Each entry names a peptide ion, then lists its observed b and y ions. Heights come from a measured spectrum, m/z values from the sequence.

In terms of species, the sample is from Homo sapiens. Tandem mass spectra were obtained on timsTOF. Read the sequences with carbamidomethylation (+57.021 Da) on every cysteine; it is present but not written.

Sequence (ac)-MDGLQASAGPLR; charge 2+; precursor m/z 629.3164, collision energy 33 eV
```
346.11 / 0.44 (b3+)
459.19 / 0.53 (b4+)
513.31 / 0.42 (y5+)
600.35 / 0.72 (y6+)
658.29 / 0.73 (b6+)
671.38 / 0.23 (y7+)
799.44 / 0.74 (y8+)
969.55 / 0.30 (y10+)
1084.57 / 1.00 (y11+)
```

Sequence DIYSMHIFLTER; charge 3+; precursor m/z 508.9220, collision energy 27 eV
```
304.16 / 0.17 (y2+)
405.21 / 0.13 (y3+)
458.26 / 0.36 (y7++)
504.24 / 0.41 (b8++)
518.29 / 0.30 (y4+)
523.78 / 0.22 (y8++)
567.29 / 0.26 (y9++)
648.82 / 1.00 (y10++)
665.36 / 0.23 (y5+)
705.37 / 0.31 (y11++)
778.45 / 0.15 (y6+)
915.50 / 0.07 (y7+)
1007.47 / 0.19 (b8+)
1133.58 / 0.18 (y9+)
```

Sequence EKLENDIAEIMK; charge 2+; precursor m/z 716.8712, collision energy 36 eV
```
258.14 / 0.72 (b2+)
278.15 / 1.00 (y2+)
371.23 / 0.40 (b3+)
391.24 / 0.65 (y3+)
520.28 / 0.38 (y4+)
591.32 / 0.25 (y5+)
704.40 / 0.33 (y6+)
729.34 / 0.40 (b6+)
933.47 / 0.33 (y8+)
1042.51 / 0.43 (b9+)
1062.51 / 0.52 (y9+)
1155.59 / 0.37 (b10+)
```

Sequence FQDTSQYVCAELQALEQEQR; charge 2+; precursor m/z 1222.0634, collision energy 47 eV
```
432.22 / 0.42 (y3+)
560.28 / 0.53 (y4+)
689.32 / 1.00 (y5+)
707.30 / 0.27 (b6+)
802.41 / 0.90 (y6+)
870.36 / 0.37 (b7+)
873.44 / 0.60 (y7+)
969.43 / 0.77 (b8+)
1001.50 / 0.54 (y8+)
1114.59 / 0.20 (y9+)
1129.46 / 0.42 (b9+)
1200.50 / 0.41 (b10+)
1243.63 / 0.34 (y10+)
1314.66 / 0.31 (y11+)
1329.54 / 0.22 (b11+)
1442.63 / 0.55 (b12+)
1474.70 / 0.49 (y12+)
```

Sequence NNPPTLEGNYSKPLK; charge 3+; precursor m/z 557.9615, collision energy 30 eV
```
229.09 / 0.46 (b2+)
357.25 / 0.98 (y3+)
423.20 / 0.34 (b4+)
425.25 / 0.29 (y7++)
485.34 / 0.65 (y4+)
518.28 / 0.77 (y9++)
572.38 / 0.63 (y5+)
574.82 / 0.47 (y10++)
625.34 / 0.90 (y11++)
637.33 / 0.27 (b6+)
658.32 / 0.13 (b12++)
673.87 / 1.00 (y12++)
706.84 / 0.66 (b13++)
722.40 / 0.88 (y13++)
735.44 / 0.17 (y6+)
766.37 / 0.20 (b7+)
849.48 / 0.31 (y7+)
906.50 / 0.38 (y8+)
1035.55 / 0.31 (y9+)
1148.63 / 0.40 (y10+)
1249.68 / 0.24 (y11+)
```

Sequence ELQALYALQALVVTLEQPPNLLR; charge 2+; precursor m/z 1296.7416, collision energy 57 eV
```
371.19 / 1.00 (b3+)
709.44 / 0.59 (y6+)
837.49 / 0.54 (y7+)
902.50 / 0.83 (b8+)
966.54 / 0.51 (y8+)
1030.56 / 0.53 (b9+)
1079.62 / 0.43 (y9+)
1214.68 / 0.43 (b11+)
1279.74 / 0.83 (y11+)
1313.75 / 0.70 (b12+)
1378.81 / 0.40 (y12+)
1412.81 / 0.79 (b13+)
1491.89 / 0.63 (y13+)
1513.86 / 0.31 (b14+)
```